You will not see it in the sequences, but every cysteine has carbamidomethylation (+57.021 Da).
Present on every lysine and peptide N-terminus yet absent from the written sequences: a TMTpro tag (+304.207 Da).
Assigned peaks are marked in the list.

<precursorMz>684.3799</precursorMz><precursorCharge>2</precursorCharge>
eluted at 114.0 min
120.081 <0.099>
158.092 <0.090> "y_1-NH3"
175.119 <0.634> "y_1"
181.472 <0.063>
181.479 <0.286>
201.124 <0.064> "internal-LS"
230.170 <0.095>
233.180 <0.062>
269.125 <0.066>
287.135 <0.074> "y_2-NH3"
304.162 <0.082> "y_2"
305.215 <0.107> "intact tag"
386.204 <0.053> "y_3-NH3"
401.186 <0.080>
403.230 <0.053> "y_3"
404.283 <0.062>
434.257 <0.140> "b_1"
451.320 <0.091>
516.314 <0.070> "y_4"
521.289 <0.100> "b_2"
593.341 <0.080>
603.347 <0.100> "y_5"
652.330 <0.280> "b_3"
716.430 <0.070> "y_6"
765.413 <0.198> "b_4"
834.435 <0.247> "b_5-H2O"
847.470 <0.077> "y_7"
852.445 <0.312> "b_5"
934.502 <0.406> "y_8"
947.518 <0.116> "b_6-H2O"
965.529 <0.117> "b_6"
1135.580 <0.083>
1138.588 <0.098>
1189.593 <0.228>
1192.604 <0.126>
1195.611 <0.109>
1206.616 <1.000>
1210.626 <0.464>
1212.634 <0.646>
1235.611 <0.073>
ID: ESMLSLVER
ID confidence: high
Modifications: only the fixed ones
Molecular formula: C52[13C]7H103N13[15N]2O19S
Theoretical neutral mass: 1366.7451 Da
Mass error: +0.1 ppm
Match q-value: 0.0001
Taxon: Mus musculus
Precursor neutral mass: 1366.745 Da
Stretches of unproven order: none

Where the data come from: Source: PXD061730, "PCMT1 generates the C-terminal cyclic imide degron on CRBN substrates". Species in the dataset: Homo sapiens and Mus musculus. Digestion of the proteins employed trypsin. Acquisition: HCD on Orbitrap Eclipse.